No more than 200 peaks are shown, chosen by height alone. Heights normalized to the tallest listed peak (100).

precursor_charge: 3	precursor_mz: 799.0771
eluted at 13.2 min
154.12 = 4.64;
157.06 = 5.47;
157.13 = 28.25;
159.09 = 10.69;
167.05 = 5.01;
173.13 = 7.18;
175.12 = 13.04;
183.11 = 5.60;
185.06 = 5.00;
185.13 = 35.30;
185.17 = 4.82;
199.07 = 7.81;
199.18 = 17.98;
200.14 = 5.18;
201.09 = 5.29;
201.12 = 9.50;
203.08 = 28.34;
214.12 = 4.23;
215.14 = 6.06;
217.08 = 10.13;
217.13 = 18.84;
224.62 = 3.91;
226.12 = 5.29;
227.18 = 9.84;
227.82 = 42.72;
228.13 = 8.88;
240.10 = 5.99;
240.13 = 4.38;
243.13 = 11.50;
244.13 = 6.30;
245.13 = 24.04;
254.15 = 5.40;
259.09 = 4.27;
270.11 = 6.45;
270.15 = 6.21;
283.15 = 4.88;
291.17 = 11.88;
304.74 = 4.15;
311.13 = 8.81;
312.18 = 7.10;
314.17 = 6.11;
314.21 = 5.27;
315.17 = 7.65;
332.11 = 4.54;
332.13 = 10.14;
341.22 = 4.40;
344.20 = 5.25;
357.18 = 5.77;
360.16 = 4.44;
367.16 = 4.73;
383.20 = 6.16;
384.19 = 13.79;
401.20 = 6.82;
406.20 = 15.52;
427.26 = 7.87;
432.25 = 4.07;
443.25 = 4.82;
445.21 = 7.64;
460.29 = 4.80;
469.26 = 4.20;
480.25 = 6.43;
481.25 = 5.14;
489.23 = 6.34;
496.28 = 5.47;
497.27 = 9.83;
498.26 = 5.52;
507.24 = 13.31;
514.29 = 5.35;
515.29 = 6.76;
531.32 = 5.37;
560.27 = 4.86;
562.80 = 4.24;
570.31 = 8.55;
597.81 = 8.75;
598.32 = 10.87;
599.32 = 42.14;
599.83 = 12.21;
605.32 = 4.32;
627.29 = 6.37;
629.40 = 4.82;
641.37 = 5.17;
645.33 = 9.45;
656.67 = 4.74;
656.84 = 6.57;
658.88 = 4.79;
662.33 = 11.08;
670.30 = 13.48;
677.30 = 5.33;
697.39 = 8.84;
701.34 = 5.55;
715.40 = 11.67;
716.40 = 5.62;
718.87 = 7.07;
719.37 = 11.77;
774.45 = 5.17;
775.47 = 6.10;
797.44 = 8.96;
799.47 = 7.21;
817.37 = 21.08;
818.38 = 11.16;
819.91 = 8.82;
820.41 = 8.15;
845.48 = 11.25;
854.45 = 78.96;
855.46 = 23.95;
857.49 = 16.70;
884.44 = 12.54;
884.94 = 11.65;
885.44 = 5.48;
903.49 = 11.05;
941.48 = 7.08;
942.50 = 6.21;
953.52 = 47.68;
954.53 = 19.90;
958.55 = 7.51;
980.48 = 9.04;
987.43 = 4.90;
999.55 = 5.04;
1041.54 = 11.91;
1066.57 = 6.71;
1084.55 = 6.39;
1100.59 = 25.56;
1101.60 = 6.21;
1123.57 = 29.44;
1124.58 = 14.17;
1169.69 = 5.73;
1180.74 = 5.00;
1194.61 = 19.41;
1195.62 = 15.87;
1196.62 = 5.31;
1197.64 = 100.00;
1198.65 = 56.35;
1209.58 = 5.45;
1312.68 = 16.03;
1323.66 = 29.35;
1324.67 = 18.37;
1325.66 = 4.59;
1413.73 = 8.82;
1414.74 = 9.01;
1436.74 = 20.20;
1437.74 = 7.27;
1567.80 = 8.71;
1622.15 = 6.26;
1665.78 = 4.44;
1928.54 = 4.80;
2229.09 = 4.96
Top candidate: SNISLIEAMIEAGYEDKATLAR
Assignment confidence: very strong
PTMs: none
Molecular formula: C103H171N27O36S
Precursor mass error: -0.3 ppm
Matched intensity: 25%
Fragment assignments:
175.12  y1+
185.06  b2-NH3+
314.17  int IEA
314.21  int ISL
315.17  b3+
332.13  int EAM
384.19  b4-H2O+
427.26  int LIEA
443.25  int SLIE
445.21  int IEAM
460.29  y4+
497.27  b5-H2O+
498.26  b5-NH3+
514.29  y5-NH3+
515.29  b5+
531.32  y5+
597.81  y11++
662.33  y12++
718.87  y13++
719.37  y13++ iso1
774.45  y7+
819.91  y15++
820.41  y15++ iso1
884.44  y16++
884.94  y16++ iso1
885.44  y16++ iso2
903.49  y8+
941.48  b9-H2O+
1066.57  y9+
1123.57  y10+
1124.58  y10+ iso1
1194.61  y11+
1195.62  y11+ iso1
1196.62  y11+ iso2
1323.66  y12+
1324.67  y12+ iso1
1325.66  y12+ iso2
1436.74  y13+
1437.74  y13+ iso1
1567.80  y14+

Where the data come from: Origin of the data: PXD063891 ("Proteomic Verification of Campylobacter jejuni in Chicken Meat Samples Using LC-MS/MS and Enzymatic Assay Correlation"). Organism(s): Campylobacter jejuni. Proteins were cut into peptides with trypsin. Acquisition instrument: Orbitrap Exploris 240.